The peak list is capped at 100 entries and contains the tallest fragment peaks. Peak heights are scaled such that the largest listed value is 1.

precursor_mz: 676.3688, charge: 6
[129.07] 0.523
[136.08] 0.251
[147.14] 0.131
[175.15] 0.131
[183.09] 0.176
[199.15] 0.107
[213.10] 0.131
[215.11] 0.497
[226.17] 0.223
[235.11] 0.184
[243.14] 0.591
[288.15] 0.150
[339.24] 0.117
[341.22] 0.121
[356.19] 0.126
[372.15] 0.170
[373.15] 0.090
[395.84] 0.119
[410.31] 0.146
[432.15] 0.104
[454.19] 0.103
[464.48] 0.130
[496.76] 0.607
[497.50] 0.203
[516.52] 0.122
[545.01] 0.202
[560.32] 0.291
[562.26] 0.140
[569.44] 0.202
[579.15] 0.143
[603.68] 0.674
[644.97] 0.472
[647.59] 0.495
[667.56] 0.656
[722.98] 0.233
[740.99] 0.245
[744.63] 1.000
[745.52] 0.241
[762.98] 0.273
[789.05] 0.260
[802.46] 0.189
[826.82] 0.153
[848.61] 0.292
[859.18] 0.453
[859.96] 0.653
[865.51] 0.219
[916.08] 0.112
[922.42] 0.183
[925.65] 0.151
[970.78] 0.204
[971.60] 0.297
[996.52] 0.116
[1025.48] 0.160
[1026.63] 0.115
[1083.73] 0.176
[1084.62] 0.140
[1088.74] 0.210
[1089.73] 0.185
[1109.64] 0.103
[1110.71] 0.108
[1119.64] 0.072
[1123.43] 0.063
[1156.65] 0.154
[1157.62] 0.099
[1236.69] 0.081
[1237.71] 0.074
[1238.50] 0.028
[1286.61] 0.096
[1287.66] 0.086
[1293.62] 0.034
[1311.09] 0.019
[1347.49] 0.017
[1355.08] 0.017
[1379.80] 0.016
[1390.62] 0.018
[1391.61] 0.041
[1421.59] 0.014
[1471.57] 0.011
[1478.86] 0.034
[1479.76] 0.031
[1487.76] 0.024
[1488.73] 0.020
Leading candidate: IEIAQKHPDIYAVPIKAPKPDAGLPPHMSSRPPEPQK [almost certain]
PTMs: none | Precursor mass error: +0.5 ppm | Share of listed intensity explained: 36% | Bond coverage: 14 of 36 | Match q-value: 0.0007 | Protein's organism: Mus musculus | Neutral mass: 4052.169 Da | Order not shown by the fragments: I1-E2, A4-Y11, P14-A17, P18-P20, D21-L24, S29-E34, P35-Q36
Fragment annotation: y13(2+) (744.63) | b2 (243.14) | y1-H2O (129.07) | a2 (215.11) | y11(2+) or y18(3+) (647.59) | y24(3+) (859.18) | Imm-Y (136.08) | y20(3+) (722.98) | b7-H2O (802.46) | y17(2+) (922.42) | y20(2+) (1083.73) | y3 (372.15) | y9 (1025.48) | y10 (1156.65) | y1 (147.14) | b3 (356.19) | y9+i (1026.63) | y26(3+) (916.08) | y10+i (1157.62) | b13 (1478.86) | y11 (1293.62) | b13+i (1479.76) | y13 (1487.76) | y13+i (1488.73) | y12 (1390.62) | b12 (1379.80)

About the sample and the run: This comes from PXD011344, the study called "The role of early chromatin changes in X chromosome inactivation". Material from Mus musculus was analysed. Sample conditions: strain: TX1072 female embryonic stem cell line or derived clone; material: embryonic stem cell nuclear extract; extract: anti-FLAG immunoprecipitation, on-bead digest. The digest was prepared with trypsin. Setup: Orbitrap Fusion, HCD. Low-resolution MS/MS; allow 0.5 m/z on fragment masses.